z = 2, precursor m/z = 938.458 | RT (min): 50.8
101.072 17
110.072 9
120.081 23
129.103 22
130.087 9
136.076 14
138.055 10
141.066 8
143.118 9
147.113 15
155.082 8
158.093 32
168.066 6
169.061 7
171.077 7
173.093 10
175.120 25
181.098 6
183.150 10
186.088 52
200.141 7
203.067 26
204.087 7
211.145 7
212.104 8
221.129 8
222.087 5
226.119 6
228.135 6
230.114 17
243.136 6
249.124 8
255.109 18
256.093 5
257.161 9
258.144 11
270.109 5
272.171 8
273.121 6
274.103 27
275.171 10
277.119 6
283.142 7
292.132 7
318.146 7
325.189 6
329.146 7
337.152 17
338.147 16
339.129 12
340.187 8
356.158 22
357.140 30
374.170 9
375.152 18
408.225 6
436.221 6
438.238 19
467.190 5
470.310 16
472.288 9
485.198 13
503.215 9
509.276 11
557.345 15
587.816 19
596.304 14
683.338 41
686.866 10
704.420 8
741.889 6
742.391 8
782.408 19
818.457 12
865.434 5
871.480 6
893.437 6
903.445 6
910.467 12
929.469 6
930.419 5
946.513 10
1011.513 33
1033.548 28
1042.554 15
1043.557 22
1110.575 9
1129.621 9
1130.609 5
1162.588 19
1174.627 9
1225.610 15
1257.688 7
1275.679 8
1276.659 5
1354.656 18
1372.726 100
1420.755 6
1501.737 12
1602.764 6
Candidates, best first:
1. SDATQPLESQNFSPVVR picked at isotope +1 (65%)
2. SDATQ[Deamidated]PLESQNFSPVVR (25%)
Deamidation and a 13C precursor both add about 1 Da.
Protein's organism: Homo sapiens | Observed mass: 1874.901 Da (M+1 peak)
Fragment assignments (best match):
mz,ion
101.07,imm(Q)
120.08,imm(F)
158.09,y1-NH3
175.12,y1
203.07,b2
256.09,b3-H2O
257.16,y2-NH3
274.10,b3
340.19,PLE internal
357.14,b4-H2O
375.15,b4
470.31,y4
485.20,b5-H2O
503.22,b5
557.35,y5
686.87,y12++
704.42,y6
741.89,y13-H2O++
742.39,y13-NH3++
818.46,y7
946.51,y8
1033.55,y9
1162.59,y10
1275.68,y11
1372.73,y12

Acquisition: The sample analysed here came from Homo sapiens. The sample: material: liver tissue; method: LC-MS/MS, Q Exactive HF. These are HCD spectra.